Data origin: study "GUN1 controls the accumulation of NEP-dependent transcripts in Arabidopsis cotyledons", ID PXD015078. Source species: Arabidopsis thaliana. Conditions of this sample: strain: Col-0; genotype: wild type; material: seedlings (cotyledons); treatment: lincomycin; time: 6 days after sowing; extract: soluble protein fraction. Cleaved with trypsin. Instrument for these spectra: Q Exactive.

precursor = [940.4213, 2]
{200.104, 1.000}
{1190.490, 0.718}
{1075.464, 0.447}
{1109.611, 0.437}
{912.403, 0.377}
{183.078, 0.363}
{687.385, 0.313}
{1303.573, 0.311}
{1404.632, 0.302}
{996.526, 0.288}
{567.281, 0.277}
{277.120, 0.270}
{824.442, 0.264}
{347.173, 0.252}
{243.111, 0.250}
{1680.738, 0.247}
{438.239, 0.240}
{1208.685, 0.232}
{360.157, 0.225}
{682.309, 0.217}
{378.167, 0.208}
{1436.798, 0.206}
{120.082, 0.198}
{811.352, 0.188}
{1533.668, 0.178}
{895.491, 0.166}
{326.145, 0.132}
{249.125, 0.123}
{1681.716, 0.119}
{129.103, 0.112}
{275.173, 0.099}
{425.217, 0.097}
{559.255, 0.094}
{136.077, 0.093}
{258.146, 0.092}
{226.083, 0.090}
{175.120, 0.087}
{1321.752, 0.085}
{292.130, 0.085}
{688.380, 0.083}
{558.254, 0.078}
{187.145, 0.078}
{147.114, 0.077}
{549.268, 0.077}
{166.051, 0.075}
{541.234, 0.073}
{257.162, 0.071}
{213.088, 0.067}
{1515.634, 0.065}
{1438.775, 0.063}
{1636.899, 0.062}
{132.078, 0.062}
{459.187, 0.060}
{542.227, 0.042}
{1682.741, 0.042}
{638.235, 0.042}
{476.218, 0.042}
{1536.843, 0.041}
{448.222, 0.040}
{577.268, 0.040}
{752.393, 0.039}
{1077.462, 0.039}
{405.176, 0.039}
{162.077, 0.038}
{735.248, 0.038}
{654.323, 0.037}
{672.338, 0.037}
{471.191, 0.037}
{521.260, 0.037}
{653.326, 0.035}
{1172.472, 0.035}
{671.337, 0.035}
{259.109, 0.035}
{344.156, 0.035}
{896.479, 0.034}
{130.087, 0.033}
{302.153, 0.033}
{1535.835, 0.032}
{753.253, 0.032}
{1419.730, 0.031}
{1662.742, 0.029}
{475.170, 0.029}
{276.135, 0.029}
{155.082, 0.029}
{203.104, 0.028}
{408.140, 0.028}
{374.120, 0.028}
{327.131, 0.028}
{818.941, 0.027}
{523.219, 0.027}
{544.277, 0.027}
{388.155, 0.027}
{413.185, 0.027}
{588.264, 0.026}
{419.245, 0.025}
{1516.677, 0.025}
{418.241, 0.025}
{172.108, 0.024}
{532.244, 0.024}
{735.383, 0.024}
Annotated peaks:
ion	m/z
y1 +K	147.114
y2 +Q	275.173
y3 +Y	438.239
y4 +E	567.281
y5 +D	682.309
y6 +E	811.352
y7 +T	912.403
y8 +Y	1075.464
y9 +D	1190.490
y10 +I	1303.573
y11 +T	1404.632
y12 +E	1533.668
y13 +F	1680.738
b2 +AQ	200.104
b3 +F	347.173
b4 +E	476.218
b5 +T	577.268
y1-18	129.103
y1-17	130.087
y2-18	257.162
y2-17	258.146
y4-18	549.268
y9-18	1172.472
y13-18	1662.742
b2-17	183.078
b4-17	459.187
b5-18	559.255
b6-18	672.338
a2	172.108
a4	448.222
FE-28 internal	249.125
FE-18 internal	259.109
QF internal	276.135
FE internal	277.120
YQ internal	292.130
FET-18 internal	360.157
EDE internal	374.120
FET internal	378.167
DEY internal	408.140
TEDE internal	475.170
immonium F	120.082
immonium Y	136.077
Top candidate: AQFETIDYTEDEYQK
Match confidence: firm
Modified residues: none
Molecular formula: C83H118N18O32
Calculated mass: 1878.8160 Da
Precursor mass error: +6.4 ppm
Share of listed intensity explained: 62%
Bonds covered: 13 of 14
Observed mass: 1878.828 Da
Order taken from the database: A1-Q2